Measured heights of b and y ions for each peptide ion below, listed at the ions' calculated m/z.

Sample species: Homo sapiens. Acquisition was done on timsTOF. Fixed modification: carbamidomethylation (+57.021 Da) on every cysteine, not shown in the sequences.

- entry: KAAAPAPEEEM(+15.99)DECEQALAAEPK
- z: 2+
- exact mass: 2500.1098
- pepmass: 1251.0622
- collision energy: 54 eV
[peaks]
244.17/984 = y2+
342.21/796 = b4+
510.30/999 = b6+
628.37/680 = y6+
699.40/145 = y7+
1141.52/449 = b11+
1256.55/594 = b12+
END

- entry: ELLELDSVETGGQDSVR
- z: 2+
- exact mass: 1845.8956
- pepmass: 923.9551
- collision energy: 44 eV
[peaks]
243.13/964 = b2+
476.25/511 = y4+
485.26/616 = b4+
598.34/999 = b5+
661.33/500 = y6+
713.37/825 = b6+
718.35/407 = y7+
800.40/116 = b7+
819.40/871 = y8+
899.47/674 = b8+
948.44/685 = y9+
1028.51/523 = b9+
1047.51/534 = y10+
1129.56/128 = b10+
1134.54/105 = y11+
1249.57/395 = y12+
1362.65/709 = y13+
1491.69/465 = y14+
END

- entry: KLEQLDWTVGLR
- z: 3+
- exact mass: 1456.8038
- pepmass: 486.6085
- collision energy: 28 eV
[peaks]
345.22/414 = y3+
371.23/229 = b3+
444.29/999 = y4+
499.29/239 = b4+
545.34/903 = y5+
612.37/367 = b5+
727.40/175 = b6+
731.42/165 = y6+
913.48/48 = b7+
1014.53/53 = b8+
END

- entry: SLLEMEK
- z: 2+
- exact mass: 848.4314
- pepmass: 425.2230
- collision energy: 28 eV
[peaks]
276.16/771 = y2+
407.20/653 = y3+
536.24/999 = y4+
649.32/873 = y5+
762.41/71 = y6+
END